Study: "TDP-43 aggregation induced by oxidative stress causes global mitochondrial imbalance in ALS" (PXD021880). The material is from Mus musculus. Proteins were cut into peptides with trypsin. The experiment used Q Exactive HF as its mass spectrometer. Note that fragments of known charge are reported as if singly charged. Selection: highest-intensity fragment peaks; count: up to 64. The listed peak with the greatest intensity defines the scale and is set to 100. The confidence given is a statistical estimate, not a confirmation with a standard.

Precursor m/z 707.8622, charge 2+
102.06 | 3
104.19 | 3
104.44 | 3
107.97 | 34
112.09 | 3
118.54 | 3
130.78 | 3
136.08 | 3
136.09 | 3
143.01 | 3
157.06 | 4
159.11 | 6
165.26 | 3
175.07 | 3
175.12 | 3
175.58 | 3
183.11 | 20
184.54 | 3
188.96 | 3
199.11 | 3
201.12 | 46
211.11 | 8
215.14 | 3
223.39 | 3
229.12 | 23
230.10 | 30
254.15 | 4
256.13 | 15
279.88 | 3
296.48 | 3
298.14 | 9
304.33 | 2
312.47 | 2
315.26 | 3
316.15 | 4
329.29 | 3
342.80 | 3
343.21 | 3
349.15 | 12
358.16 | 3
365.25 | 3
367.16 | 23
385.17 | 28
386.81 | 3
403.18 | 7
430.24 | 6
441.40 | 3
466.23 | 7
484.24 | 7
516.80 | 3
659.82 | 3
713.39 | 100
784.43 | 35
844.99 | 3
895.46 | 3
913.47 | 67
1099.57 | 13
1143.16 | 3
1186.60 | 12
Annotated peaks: 175.12: y1 | 343.21: y3 | 430.24: y4 | 713.39: y7 | 784.43: y8 | 913.47: y9 | 1099.57: y11 | 1186.60: y12 | 229.12: b2 | 316.15: b3 | 403.18: b4 | 895.46: y9-H2O | 211.11: b2-H2O | 298.14: b3-H2O | 385.17: b4-H2O | 484.24: b5-H2O | 102.06: a1 | 201.12: a2 | 157.06: int SS-H2O | 175.07: int SS | 256.13: int APS | 112.09: imm R-NH3
Candidates, best first:
#1 EVSSVEAPSVSPAR	99%
Chemical formula: C59H99N17O23; Explained intensity: 65%; Source protein: Low-density lipoprotein receptor-related protein 12 (Lrp12, Q8BUJ9); Protein positions: 709-722; Residues whose order the peaks leave open: E1-V2, P8-V10, P12-A13